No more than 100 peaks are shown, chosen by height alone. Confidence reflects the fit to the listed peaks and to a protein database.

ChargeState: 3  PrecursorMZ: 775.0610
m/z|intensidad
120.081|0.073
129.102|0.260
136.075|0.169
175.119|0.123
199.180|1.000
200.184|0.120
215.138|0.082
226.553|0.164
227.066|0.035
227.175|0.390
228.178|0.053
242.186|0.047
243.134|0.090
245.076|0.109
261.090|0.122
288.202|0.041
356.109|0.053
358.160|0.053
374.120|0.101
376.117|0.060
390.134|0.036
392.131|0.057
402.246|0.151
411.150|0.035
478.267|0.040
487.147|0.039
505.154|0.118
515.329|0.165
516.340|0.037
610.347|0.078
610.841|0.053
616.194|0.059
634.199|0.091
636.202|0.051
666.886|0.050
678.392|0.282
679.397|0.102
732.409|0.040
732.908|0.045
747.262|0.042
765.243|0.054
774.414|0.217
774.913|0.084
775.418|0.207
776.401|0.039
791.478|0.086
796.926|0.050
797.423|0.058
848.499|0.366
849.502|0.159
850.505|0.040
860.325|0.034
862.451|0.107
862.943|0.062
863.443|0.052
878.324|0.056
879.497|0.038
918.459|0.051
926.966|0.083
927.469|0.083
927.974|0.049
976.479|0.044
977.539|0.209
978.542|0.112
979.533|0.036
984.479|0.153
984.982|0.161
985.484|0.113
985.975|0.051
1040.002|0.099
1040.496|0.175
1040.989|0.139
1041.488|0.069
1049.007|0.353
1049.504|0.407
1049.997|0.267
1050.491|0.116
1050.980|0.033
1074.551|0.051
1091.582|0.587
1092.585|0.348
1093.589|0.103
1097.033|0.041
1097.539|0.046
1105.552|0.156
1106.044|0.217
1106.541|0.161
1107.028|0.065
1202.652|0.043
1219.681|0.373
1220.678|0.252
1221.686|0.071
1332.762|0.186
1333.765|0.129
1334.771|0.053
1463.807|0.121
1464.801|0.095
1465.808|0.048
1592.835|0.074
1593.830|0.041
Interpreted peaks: 175.119 [y1 +R], 288.202 [y2 +I], 402.246 [y3 +N], 515.329 [y4 +I], 678.392 [y5 +Y], 791.478 [y6 +L], 848.499 [y7 +G], 977.539 [y8 +E], 1091.582 [y9 +N], 1219.681 [y10 +K], 610.347 [y10(2+)], 1332.762 [y11 +L], 666.886 [y11(2+)], 1463.807 [y12 +M], 732.409 [y12(2+)], 1592.835 [y13 +E], 796.926 [y13(2+)], 862.451 [y14(2+) +M], 926.966 [y15(2+) +E], 984.479 [y16(2+) +D], 1049.007 [y17(2+) +E], 1105.552 [y18(2+) +L], 227.175 [b2 +IL], 1074.551 [y9-NH3], 1202.652 [y10-NH3], 918.459 [y15-NH3(2+)], 1040.002 [y17-H2O(2+)], 1040.496 [y17-NH3(2+)], 1097.033 [y18-NH3(2+)], 199.180 [a2], 215.138 [int(LE-CO)], 227.066 [int(ED-H2O)], 242.186 [int(LK)], 243.134 [int(LE)], 245.076 [int(ED)], 261.090 [int(EM)], 356.109 [int(EDE-H2O)], 358.160 [int(LED)], 374.120 [int(EDE)], 376.117 [int(DEM)], 390.134 [int(EME)], 392.131 [int(MEM)], 136.075 [Imm-Y], 200.184 [a2+i], 228.178 [b2+i], 679.397 [y5+i], 732.908 [y12(2+)+i], 797.423 [y13(2+)+i], 849.502 [y7+i], 850.505 [y7+2i], 927.469 [y15(2+)+i], 927.974 [y15(2+)+2i], 978.542 [y8+i], 984.982 [y16(2+)+i], 985.484 [y16(2+)+2i], 1040.989 [y17-NH3(2+)+i], 1041.488 [y17-NH3(2+)+2i], 1049.504 [y17(2+)+i], 1049.997 [y17(2+)+2i], 1050.491 [y17(2+)+3i], 1092.585 [y9+i], 1093.589 [y9+2i], 1097.539 [y18-NH3(2+)+i], 1106.044 [y18(2+)+i], 1106.541 [y18(2+)+2i], 1220.678 [y10+i], 1221.686 [y10+2i], 1333.765 [y11+i], 1334.771 [y11+2i], 1464.801 [y12+i], 1465.808 [y12+2i], 1593.830 [y13+i]
ID: ILEDEMEMLKNEGLYINIR, probability 99%
PTMs: none; Elemental formula: C101H167N25O33S2; Error: +0.5 ppm; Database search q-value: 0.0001; Taxon: Fervidobacterium pennivorans; Neutral mass: 2322.161 Da

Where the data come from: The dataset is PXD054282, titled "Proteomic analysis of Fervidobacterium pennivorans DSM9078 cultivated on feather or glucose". The sample derives from Fervidobacterium pennivorans DSM 9078. Protease used: trypsin. Analysis was carried out on Orbitrap Exploris 480.